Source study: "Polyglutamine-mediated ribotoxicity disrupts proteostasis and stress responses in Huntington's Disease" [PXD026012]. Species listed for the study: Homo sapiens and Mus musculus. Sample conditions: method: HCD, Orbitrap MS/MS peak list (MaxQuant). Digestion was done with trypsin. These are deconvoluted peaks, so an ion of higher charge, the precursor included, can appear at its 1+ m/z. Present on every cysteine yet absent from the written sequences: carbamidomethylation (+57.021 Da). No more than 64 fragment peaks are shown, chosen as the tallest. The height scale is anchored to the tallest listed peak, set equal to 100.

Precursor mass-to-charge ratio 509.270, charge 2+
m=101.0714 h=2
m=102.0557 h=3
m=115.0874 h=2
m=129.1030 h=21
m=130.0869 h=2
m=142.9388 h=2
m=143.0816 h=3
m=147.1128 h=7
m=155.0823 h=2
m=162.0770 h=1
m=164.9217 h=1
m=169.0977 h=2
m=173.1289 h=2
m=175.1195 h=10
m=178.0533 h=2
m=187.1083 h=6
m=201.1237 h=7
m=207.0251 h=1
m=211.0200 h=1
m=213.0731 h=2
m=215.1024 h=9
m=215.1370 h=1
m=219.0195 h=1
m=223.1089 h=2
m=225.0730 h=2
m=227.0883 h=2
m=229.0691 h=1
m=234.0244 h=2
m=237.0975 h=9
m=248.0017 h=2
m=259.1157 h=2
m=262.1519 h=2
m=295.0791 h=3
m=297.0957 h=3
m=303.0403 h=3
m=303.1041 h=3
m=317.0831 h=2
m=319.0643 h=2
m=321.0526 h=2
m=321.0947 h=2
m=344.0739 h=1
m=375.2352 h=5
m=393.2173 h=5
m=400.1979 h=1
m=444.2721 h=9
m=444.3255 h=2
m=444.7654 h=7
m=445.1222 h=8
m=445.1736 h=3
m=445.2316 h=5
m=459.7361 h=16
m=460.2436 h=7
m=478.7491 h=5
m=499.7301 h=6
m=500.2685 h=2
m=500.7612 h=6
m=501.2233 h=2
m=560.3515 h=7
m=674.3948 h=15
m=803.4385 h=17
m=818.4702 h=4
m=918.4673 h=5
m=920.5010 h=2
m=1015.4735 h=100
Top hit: VDENGKISR
Posterior probability: 0.99
Modifications: none; Formula: C41H72N14O16; Share of listed intensity explained: 29%; Bond coverage: 7 of 8; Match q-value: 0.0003; Precursor neutral mass: 1016.525 Da; Residues whose order the peaks leave open: G5-K6
Explained peaks: 175.1195 y(1) | 262.1519 y(2) | 375.2352 y(3) | 560.3515 y(5) | 674.3948 y(6) | 803.4385 y(7) | 918.4673 y(8) | 459.7361 y(8)++ | 215.1024 b(2) | 393.2173 y(7)-H2O++ | 187.1083 a(2) | 500.2685 prec-H2O++ | 500.7612 prec-NH3++ | 102.0557 E immonium